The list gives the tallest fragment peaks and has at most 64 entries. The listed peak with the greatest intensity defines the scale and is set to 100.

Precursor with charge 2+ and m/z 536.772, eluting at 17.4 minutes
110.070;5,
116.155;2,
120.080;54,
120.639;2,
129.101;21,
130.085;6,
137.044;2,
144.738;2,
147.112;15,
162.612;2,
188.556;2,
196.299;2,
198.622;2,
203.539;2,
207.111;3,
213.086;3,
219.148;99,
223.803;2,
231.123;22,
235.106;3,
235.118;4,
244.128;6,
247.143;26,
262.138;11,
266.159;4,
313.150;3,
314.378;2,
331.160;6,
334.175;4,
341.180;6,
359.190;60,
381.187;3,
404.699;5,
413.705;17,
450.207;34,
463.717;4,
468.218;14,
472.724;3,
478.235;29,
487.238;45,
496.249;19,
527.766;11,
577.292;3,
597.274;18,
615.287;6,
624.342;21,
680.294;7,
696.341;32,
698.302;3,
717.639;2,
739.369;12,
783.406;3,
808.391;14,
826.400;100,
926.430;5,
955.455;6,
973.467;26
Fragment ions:
  147.112 y1 +K
  262.138 y2 +D
  359.190 y3 +P
  496.249 y4 +H
  624.342 y5 +K
  739.369 y6 +D
  826.400 y7 +S
  413.705 y7++
  973.467 y8 +F
  487.238 y8++
  247.143 b2 +VF
  334.175 b3 +S
  577.292 b5 +DK
  926.430 b8 +HPD
  463.717 b8++
  129.101 y1-H2O
  130.085 y1-NH3
  244.128 y2-H2O
  341.180 y3-H2O
  478.235 y4-H2O
  808.391 y7-H2O
  404.699 y7-H2O++
  955.455 y8-H2O
  696.341 b6-H2O
  219.148 a2
  527.766 p-H2O++
  207.111 internal FS-CO
  213.086 internal PD
  235.106 internal FS
  235.118 internal HP
  266.159 internal KH
  313.150 internal SDK-H2O
  331.160 internal SDK
  381.187 internal DKH
  468.218 internal SDKH
  110.070 immonium H
  120.080 immonium F
Potential peptides:
#1 VFSDKHPDK: 99%
Modified residues: none; Formula: C48H73N13O15; Monoisotopic mass: 1071.5349 Da; Backbone bonds with an ion: 8 of 8; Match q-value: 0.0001; Organism: Flavobacterium johnsoniae; Measured neutral mass: 1071.529 Da; Order not fixed by the main ion series: none

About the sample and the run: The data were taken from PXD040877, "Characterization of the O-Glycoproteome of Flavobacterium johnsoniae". Taxon: Flavobacterium johnsoniae UW101. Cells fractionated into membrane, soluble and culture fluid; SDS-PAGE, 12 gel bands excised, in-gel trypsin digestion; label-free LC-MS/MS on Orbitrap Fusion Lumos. The sample: strain: UW101; material: soluble fraction; extract: SDS-PAGE gel bands, trypsin digest. Digest: trypsin. Data acquired on Orbitrap Fusion Lumos.